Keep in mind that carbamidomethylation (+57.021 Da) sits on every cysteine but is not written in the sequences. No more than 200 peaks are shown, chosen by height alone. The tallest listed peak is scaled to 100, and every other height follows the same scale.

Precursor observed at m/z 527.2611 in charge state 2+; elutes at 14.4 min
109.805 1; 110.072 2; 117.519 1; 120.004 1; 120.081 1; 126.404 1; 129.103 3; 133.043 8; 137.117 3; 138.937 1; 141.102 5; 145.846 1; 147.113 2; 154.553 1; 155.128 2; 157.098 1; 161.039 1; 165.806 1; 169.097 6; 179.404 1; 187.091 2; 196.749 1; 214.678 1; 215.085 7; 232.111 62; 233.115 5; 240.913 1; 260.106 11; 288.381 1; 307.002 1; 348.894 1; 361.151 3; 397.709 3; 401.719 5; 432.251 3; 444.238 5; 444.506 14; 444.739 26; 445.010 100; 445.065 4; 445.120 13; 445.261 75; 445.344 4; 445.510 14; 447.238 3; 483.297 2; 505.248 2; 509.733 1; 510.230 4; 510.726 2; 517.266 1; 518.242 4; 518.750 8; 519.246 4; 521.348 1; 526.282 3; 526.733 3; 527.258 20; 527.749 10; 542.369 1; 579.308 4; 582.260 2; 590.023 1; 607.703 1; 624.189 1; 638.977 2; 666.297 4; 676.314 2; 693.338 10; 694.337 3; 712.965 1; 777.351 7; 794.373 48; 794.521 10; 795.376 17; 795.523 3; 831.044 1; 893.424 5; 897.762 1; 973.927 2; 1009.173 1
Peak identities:
  232.111 a2
  527.258 p 2+
  260.106 b2
  693.338 y5
  133.043 a1
  518.750 p-NH3 2+
  233.115 a2 M+1
  518.242 p-H2O 2+
  519.246 p-NH3 2+ M+1
  579.308 y4
  694.337 y5 M+1
  361.151 b3
  447.238 y7 2+
  129.103 y1-H2O
  432.251 y3
  397.709 y6 2+
  147.113 y1
  676.314 y5-NH3
  120.081 immonium F
Top hit: CVTNFREK
Match probability: 0.99
Molecular formula: C44H72N14O14S
Monoisotopic mass: 1052.5073 Da
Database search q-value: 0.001
Protein match: UPF0227 protein YcfP (ycfP, P0A8E3)
Residues the ladder does not order: R6-E7

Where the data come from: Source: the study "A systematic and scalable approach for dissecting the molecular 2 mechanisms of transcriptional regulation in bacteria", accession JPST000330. Sample from Escherichia coli. The study combines massively parallel reporter assays, DNA affinity chromatography with SILAC mass spectrometry, and information-theoretic modelling to dissect bacterial promoters in Escherichia coli. Promoter DNA regions, such as those of dgoR and purT, are used as baits to identify the transcription factors that bind them, with scrambled DNA as a control. Proteolysis: trypsin. Data were collected with HCD fragmentation on LTQ Orbitrap Elite.